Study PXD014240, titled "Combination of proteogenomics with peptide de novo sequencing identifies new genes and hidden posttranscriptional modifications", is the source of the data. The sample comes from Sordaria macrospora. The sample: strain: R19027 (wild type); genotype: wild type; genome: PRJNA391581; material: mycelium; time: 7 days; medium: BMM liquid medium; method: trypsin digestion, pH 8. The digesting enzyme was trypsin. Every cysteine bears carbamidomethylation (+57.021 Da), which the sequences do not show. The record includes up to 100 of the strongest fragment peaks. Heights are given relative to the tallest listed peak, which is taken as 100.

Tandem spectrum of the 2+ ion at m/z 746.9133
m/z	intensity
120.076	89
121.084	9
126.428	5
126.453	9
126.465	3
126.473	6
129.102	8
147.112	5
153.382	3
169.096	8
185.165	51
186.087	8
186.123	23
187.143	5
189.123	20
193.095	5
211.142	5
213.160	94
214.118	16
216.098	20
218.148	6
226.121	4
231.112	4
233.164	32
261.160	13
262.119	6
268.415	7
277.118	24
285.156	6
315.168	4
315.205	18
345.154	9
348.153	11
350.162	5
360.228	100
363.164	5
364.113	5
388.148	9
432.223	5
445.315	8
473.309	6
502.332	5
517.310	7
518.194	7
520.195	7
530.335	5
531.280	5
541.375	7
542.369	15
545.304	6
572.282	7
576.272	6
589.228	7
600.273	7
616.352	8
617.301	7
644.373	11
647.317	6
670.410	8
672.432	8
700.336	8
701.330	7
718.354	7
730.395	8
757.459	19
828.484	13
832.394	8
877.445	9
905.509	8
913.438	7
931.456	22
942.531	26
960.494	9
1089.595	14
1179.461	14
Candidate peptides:
1. VLFIGGGIANFTNVA: confident
Monoisotopic mass: 1491.8086 Da
Precursor error: +2.3 ppm
Intensity explained: 41%
Bond coverage: 10 of 14
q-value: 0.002
Protein's organism: Sordaria macrospora
Observed mass: 1491.812 Da
Marked peaks:
189.123	y2
213.160	b2
360.228	b3
473.309	b4
530.335	b5
644.373	b7
757.459	b8
828.484	b9
942.531	b10
1089.595	b11
285.156	y3-H2O
647.317	y6-H2O
718.354	y7-H2O
185.165	a2
445.315	a4
315.168	internal TNV
345.154	internal NFT-H2O
363.164	internal NFT